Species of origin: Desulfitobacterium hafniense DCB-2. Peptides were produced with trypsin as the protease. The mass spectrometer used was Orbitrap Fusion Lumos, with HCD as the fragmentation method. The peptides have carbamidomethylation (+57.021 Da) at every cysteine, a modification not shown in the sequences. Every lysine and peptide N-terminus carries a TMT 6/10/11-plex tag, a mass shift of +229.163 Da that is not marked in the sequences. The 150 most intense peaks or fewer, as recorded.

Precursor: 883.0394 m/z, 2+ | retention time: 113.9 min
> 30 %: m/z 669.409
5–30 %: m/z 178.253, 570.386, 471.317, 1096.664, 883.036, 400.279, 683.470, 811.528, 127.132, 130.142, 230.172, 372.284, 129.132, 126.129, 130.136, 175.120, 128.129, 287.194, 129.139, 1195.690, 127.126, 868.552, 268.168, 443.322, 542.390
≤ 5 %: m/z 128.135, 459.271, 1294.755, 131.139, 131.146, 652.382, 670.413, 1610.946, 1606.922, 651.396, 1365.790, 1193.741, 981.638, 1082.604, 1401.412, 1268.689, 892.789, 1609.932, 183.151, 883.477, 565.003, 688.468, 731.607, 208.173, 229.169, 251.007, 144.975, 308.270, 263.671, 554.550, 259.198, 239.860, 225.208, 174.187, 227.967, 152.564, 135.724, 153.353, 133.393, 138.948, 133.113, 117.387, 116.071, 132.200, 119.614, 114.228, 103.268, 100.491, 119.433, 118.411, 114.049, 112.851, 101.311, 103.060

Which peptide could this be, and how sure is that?
GLAVIQGLDPLGVGAR
Assignment confidence: very strong, 99%

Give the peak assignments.
669.41  y7
570.39  b4
471.32  b3
1096.66  b9
883.04  precursor^2
400.28  b2
683.47  b5
811.53  b6
127.13  tag reporter
130.14  tag reporter
230.17  whole tag
372.28  a2
129.13  tag reporter
126.13  tag reporter
130.14  tag reporter
175.12  y1
128.13  tag reporter
287.19  b1
129.14  tag reporter
1195.69  y12
127.13  tag reporter
868.55  b7
268.17  internal PLG
443.32  a3
542.39  a4
128.14  tag reporter
459.27  y5
1294.76  y13
131.14  tag reporter
131.15  tag reporter
652.38  y7-NH3
670.41  y7 isotope
1365.79  y14
981.64  b8
1082.60  y11
259.20  a1

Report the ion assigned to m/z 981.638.
At m/z 981.638: b8, corresponding to the first 8 residues (GLAVIQGL), charge 1+.

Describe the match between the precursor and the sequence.
We calculate m/z 883.0303, so the error is +10.3 ppm.

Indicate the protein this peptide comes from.
RNA polymerase, sigma 54 subunit, RpoN (Dhaf_4719, B8FXW3), residues 174 to 189.